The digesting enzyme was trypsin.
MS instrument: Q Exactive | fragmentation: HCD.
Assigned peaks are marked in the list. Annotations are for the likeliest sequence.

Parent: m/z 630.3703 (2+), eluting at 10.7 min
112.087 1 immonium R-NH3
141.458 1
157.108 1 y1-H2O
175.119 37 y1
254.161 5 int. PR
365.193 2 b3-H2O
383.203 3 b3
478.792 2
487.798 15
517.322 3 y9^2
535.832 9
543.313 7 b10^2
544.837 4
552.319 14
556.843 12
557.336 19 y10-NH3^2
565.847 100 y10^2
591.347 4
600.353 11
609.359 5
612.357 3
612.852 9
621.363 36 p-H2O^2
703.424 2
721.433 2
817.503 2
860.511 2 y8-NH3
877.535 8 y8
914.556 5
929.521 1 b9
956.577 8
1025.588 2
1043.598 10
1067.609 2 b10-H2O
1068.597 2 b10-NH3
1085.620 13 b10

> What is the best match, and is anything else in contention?
* EPRPAPAPIRR | 98%

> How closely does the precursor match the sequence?
Calculated m/z: 630.3702; error: +0.2 ppm.

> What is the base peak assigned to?
The ion observed at m/z 565.847 is y10^2. It represents the last 10 residues (PRPAPAPIRR), charge 2+.